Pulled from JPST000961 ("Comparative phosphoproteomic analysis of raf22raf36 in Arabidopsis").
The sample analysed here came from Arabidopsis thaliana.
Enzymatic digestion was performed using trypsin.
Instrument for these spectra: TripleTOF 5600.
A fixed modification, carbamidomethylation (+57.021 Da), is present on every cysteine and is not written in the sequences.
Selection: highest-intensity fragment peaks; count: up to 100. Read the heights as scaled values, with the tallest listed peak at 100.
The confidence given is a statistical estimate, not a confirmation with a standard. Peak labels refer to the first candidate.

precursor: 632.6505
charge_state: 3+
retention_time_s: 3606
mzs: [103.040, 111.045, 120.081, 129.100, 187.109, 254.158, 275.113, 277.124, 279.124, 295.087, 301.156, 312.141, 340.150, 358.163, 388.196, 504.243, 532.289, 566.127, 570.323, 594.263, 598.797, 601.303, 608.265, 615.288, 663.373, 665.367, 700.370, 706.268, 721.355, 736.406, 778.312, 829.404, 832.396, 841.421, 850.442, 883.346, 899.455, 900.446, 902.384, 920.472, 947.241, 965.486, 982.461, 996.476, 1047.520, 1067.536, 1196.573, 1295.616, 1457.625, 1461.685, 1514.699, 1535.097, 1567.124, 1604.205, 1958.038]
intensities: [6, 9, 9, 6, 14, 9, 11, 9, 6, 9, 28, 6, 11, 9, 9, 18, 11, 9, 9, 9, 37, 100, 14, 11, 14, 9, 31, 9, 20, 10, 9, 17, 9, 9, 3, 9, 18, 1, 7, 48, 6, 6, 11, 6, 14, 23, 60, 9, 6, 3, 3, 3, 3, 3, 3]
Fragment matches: 504.243: y5 | 601.303: y6 +P | 301.156: y6^2 | 700.370: y7 +V | 829.404: y8 +E | 1047.520: y10 +AF | 841.421: y16^2 | 721.355: b7 | 920.472: b9 +QA | 1067.536: b10 +F | 1196.573: b11 +E | 598.797: b11^2 | 1295.616: b12 +V | 832.396: b8-NH3 | 1461.685: b14-H2O | 187.109: a2 | 120.081: imm. F
Proposed sequence: DVANAHIQAFEVPSANGR, probable
PTMs: none; Species: Arabidopsis thaliana